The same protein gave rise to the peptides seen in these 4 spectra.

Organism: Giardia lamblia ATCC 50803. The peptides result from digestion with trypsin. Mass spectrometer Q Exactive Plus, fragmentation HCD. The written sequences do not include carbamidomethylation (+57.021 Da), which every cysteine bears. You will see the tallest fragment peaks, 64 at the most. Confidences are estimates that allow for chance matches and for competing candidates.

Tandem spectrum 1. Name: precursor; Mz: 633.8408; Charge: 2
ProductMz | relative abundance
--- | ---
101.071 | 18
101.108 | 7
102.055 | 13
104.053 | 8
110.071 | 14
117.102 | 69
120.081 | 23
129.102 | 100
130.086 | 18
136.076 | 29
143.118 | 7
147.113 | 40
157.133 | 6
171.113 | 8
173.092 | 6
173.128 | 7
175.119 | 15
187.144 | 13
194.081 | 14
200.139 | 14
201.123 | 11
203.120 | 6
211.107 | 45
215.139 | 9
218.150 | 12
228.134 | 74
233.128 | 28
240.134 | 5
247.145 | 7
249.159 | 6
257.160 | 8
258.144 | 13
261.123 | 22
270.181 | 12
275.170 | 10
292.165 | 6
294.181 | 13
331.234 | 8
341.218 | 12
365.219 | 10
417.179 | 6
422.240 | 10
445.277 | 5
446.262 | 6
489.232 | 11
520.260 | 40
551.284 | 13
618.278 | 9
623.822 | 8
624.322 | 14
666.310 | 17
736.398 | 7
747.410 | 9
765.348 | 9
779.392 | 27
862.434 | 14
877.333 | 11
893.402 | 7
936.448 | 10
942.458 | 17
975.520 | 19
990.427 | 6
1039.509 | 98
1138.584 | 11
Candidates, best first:
1. KYIDMGLDIAK | 0.99
Interpreted peaks: {"147.113": "y1", "218.150": "y2", "331.234": "y3", "446.262": "y4", "747.410": "y7", "862.434": "y8", "975.520": "y9", "1138.584": "y10", "292.165": "b2", "936.448": "b8", "129.102": "y1-H2O", "130.086": "y1-NH3", "200.139": "y2-H2O", "201.123": "y2-NH3", "101.108": "a1", "104.053": "immonium M", "136.076": "immonium Y"}

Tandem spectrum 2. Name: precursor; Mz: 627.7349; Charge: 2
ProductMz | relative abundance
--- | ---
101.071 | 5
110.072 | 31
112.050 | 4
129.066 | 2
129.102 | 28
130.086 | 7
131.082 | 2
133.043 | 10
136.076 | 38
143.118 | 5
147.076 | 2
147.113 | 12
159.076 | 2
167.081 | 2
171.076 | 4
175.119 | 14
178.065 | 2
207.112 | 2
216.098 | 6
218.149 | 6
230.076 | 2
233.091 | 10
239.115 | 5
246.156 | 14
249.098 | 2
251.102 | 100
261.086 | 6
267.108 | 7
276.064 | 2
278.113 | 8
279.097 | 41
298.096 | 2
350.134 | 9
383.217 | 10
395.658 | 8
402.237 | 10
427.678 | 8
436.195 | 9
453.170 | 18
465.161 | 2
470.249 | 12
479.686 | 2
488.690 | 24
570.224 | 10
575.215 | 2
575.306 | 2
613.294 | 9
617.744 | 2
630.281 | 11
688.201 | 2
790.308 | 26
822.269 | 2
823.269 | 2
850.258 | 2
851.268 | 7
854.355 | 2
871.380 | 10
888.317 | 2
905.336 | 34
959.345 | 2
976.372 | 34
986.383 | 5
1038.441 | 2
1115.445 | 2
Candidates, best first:
1. DYADCCSHAR | 0.99
Interpreted peaks: {"175.119": "y1", "246.156": "y2", "383.217": "y3", "470.249": "y4", "630.281": "y5", "790.308": "y6", "395.658": "y6++", "905.336": "y7", "453.170": "y7++", "976.372": "y8", "488.690": "y8++", "570.224": "y9++", "279.097": "b2", "350.134": "b3", "465.161": "b4", "888.317": "y7-NH3", "959.345": "y8-NH3", "479.686": "y8-H2O++", "261.086": "b2-H2O", "251.102": "a2", "276.064": "int(DC)", "110.072": "immonium H", "133.043": "immonium C(cam)", "136.076": "immonium Y"}

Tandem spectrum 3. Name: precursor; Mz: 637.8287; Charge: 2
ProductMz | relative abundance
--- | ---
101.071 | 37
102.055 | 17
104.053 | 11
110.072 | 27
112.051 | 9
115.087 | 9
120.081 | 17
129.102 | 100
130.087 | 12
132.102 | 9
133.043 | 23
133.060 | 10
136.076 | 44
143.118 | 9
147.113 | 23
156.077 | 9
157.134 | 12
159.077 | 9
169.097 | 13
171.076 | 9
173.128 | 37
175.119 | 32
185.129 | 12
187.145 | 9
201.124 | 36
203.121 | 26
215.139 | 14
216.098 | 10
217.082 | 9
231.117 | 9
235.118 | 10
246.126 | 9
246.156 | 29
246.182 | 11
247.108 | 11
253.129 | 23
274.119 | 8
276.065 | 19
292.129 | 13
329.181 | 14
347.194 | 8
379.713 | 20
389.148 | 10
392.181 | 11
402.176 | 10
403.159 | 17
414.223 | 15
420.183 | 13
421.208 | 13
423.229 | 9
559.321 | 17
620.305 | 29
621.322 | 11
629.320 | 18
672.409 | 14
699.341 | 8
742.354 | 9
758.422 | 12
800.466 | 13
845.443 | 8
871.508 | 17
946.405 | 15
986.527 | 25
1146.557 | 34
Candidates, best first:
1. KCDAQIALEAR | 0.99
Interpreted peaks: {"175.119": "y1", "246.156": "y2", "559.321": "y5", "672.409": "y6", "800.466": "y7", "871.508": "y8", "986.527": "y9", "1146.557": "y10", "629.320": "precursor-NH3++", "101.071": "immonium Q", "102.055": "immonium E", "133.043": "immonium C(cam)"}

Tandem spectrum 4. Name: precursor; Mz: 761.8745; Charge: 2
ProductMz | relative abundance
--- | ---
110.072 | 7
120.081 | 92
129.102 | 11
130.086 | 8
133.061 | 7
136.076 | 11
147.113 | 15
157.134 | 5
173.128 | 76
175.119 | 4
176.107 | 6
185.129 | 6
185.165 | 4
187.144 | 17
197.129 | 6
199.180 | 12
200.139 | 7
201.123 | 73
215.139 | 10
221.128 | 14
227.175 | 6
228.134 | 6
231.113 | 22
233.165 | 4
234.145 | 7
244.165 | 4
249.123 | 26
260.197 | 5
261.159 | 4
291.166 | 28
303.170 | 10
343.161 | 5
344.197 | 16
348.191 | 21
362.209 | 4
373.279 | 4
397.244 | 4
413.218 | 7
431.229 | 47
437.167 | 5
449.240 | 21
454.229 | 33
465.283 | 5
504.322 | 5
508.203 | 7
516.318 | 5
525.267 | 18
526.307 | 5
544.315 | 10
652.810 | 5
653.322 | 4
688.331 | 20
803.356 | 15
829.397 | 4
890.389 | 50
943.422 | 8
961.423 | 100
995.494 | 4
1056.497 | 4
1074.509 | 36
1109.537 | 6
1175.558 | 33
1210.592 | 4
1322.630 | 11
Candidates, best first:
1. SLFTIASDYAYGSK | 0.99
Interpreted peaks: {"147.113": "y1", "234.145": "y2", "291.166": "y3", "454.229": "y4", "525.267": "y5", "688.331": "y6", "803.356": "y7", "890.389": "y8", "961.423": "y9", "1074.509": "y10", "1175.558": "y11", "1322.630": "y12", "201.123": "b2", "348.191": "b3", "449.240": "b4", "129.102": "y1-H2O", "130.086": "y1-NH3", "943.422": "y9-H2O", "1056.497": "y10-H2O", "652.810": "y12-H2O++", "431.229": "b4-H2O", "544.315": "b5-H2O", "173.128": "a2", "157.134": "int(IA-CO)", "185.129": "int(IA)", "187.144": "int(TI-CO)", "197.129": "int(TI-H2O)", "215.139": "int(TI)", "221.128": "int(FT-CO)", "231.113": "int(FT-H2O)", "233.165": "int(LF-CO)", "249.123": "int(FT)", "261.159": "int(LF)", "344.197": "int(LFT-H2O)", "362.209": "int(LFT)", "437.167": "int(ASDY)", "120.081": "immonium F", "136.076": "immonium Y"}

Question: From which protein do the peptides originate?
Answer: peptidylprolyl isomerase (GL50803_003643, A8BAF3, Giardia intestinalis).

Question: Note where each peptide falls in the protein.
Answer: SLFTIASDYAYGSK (120-133), DYADCCSHAR (235-244), KYIDMGLDIAK (286-296), KCDAQIALEAR (313-323).

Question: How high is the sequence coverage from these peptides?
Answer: 14% coverage, from 46 of 338 residues.